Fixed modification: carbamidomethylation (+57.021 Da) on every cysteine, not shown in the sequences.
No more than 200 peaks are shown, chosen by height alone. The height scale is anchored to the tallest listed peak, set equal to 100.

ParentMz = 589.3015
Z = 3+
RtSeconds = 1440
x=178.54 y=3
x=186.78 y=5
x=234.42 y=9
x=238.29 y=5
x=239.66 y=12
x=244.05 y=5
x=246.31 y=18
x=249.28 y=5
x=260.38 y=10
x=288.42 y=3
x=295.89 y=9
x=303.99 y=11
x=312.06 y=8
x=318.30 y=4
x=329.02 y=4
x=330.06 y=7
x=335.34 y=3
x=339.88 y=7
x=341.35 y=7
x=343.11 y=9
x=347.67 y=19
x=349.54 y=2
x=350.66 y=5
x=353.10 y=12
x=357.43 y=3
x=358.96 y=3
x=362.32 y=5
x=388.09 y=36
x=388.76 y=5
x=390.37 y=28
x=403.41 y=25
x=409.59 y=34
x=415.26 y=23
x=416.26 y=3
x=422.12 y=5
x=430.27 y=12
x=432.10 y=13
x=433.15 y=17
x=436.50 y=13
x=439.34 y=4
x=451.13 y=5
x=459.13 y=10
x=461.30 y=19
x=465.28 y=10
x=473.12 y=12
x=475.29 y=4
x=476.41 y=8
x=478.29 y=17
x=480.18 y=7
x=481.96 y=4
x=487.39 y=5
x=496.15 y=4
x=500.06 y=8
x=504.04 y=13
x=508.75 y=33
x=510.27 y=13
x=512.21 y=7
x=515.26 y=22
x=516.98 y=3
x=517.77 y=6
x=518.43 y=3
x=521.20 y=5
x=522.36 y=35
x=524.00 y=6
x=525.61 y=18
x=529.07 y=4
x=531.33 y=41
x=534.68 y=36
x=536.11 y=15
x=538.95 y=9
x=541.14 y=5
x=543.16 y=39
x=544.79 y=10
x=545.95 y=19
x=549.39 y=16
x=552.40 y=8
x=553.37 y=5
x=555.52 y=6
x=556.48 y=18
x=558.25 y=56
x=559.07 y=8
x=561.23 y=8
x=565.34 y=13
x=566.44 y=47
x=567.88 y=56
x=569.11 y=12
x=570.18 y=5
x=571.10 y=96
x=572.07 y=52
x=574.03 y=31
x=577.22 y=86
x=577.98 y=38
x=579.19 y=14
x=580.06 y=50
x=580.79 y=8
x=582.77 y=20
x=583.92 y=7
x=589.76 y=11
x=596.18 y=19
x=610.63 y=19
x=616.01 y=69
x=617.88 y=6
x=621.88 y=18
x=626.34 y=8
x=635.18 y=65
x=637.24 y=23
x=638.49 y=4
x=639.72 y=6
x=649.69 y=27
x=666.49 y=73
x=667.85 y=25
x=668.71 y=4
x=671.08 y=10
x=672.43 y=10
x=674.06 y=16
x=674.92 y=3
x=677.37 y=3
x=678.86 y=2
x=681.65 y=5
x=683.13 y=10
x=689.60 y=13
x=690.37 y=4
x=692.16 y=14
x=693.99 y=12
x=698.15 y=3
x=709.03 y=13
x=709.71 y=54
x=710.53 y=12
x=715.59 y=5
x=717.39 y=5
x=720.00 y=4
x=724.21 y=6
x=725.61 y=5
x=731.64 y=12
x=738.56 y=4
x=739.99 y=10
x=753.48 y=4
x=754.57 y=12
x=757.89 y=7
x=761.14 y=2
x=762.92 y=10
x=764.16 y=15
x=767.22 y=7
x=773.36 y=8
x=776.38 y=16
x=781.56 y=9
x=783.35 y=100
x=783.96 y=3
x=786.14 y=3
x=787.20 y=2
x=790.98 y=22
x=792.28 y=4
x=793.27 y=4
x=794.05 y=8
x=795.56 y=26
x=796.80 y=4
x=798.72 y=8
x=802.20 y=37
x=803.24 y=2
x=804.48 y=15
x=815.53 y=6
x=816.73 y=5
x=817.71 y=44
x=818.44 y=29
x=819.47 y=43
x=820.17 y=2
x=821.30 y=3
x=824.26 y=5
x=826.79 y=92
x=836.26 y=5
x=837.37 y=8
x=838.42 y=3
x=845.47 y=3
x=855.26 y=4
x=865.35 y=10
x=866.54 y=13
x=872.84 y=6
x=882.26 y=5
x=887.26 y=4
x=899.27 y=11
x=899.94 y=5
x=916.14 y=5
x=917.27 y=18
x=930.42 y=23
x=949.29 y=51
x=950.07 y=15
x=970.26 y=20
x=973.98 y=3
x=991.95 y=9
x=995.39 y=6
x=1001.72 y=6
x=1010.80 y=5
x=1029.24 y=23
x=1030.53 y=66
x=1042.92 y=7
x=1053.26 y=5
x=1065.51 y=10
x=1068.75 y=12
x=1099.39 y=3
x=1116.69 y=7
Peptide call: ISFSTGDKLPM(+15.99)NAAAAR - confident
PTMs: oxidation on M11; Formula: C75H124N22O25S; Calculated mass: 1764.8829 Da; Error: -0.1 ppm; Share of listed intensity explained: 18%; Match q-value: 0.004; Protein's organism: Trichococcus patagoniensis; Neutral mass: 1764.883 Da
Matched peaks:
  388.09 y4
  459.13 y5
  930.42 y9
  616.01 y12^2
  666.49 y13^2
  709.71 y14^2
  783.35 y15^2
  826.79 y16^2
  536.11 b5
  836.26 b8
  949.29 b9
  409.59 y8^2 or b8-H2O^2

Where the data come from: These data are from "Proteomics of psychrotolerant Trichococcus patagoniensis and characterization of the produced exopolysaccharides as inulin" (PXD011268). Organism(s): Trichococcus patagoniensis. Recorded for this sample: strain: DSM 18806T; material: cells; treatment: growth at 30 °C; extract: French press lysate, in-gel tryptic digest; fraction: gel slice c. Protein digestion was performed with trypsin. Acquired on LTQ Orbitrap with CID. Fragments were measured at unit resolution, so match them within 0.5 m/z.